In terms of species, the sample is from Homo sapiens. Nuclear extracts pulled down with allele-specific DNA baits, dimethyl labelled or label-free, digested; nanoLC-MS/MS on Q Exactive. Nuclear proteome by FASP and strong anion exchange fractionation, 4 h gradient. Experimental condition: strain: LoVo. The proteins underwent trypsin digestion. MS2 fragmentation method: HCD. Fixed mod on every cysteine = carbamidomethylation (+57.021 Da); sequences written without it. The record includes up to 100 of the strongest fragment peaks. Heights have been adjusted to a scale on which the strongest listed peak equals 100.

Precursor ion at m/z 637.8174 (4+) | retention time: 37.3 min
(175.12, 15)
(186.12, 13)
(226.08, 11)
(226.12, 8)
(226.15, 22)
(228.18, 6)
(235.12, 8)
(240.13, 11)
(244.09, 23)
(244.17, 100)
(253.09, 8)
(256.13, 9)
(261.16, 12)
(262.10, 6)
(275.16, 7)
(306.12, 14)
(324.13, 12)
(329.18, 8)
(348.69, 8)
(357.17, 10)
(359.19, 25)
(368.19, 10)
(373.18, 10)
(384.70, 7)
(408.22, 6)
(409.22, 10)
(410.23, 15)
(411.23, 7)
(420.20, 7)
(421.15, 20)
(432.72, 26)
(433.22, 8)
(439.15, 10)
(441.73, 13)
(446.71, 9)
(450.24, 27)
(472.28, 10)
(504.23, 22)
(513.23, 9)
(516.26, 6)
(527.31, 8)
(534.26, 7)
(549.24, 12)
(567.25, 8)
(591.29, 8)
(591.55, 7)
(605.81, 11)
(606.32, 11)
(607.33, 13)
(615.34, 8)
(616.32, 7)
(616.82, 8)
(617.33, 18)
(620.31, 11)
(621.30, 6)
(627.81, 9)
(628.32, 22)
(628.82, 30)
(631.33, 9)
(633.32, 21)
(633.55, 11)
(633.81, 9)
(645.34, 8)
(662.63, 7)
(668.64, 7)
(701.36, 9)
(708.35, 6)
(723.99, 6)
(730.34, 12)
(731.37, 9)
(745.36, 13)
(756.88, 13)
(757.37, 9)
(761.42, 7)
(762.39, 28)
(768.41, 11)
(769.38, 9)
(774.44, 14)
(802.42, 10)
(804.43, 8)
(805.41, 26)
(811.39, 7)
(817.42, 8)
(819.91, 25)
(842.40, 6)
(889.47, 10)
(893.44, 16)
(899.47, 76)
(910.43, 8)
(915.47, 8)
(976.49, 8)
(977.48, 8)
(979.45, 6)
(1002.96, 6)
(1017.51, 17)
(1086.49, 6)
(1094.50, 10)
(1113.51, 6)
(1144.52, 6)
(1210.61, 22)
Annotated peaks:
- y2-H2O, 226.15
- internal N(deam)GA, 244.09
- y2, 244.17
- b3-H2O, 306.12
- b3, 324.13
- b7-H2O++, 373.18
- b4-H2O, 421.15
- b4, 439.15
- b8-H2O++, 446.71
- b9-H2O++, 504.23
- b9++, 513.23
- y5, 527.31
- b5-H2O, 549.24
- b5, 567.25
- y12++, 605.81
- precursor-H2O++++, 633.32
- precursor-NH3++++, 633.55
- precursor-NH3++++ isotope, 633.81
- b7-H2O, 745.36
- y16++, 762.39
- y8, 802.42
- y17-NH3++, 811.39
- y17++, 819.91
- y9, 889.47
- y18++, 893.44
- b8, 910.43
- y10, 976.49
- b20-NH3++, 1002.96
- b22-H2O++, 1094.50
- b23-NH3++, 1144.52
- y12, 1210.61
Sequence: EGHDKPVFN(deam)GAGKPHSSTSSPSVPK
Match confidence: fairly high
Not ruled out: -
Chemical formula: C110H170N32O38; Matched intensity: 39%; Bonds covered: 12 of 24; From protein: Protein SPT2 homolog (SPTY2D1, Q68D10); Residues: 302-326; Organism: Homo sapiens